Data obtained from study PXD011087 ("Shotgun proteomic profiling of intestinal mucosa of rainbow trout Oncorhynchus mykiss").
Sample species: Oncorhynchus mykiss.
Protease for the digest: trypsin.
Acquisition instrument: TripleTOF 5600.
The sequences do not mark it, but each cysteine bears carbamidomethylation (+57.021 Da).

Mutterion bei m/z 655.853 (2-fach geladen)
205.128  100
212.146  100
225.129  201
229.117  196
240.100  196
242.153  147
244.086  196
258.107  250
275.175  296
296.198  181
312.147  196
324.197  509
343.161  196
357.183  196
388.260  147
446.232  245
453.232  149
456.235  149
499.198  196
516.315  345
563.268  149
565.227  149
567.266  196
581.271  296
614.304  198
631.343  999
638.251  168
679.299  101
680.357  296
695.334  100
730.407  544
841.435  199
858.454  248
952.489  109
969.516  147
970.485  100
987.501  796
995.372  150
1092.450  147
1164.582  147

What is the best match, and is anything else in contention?
[-17.0265]-QLVEQVDQIQK (prob. 99%)

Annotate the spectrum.
631.343 is y5, 987.501 is y8, 730.407 is y6, 324.197 is b3, 516.315 is y4, 275.175 is y2, 680.357 is b6, 258.107 is internal EQ, 858.454 is y7, 841.435 is y7-NH3, 614.304 is y5-NH3, 229.117 is internal VE, 343.161 is internal QVD, 296.198 is a3, 453.232 is b4, 388.260 is y3, 969.516 is y8-H2O, 1164.582 is b10, 970.485 is y8-NH3

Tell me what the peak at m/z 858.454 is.
What appears at m/z 858.454 is y7, namely the last 7 residues (QVDQIQK), charge 1+.

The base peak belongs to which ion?
m/z 631.343 is assigned as y5, that is, the last 5 residues (DQIQK), charge 1+.

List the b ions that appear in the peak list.
b3, b4, b6 and b10.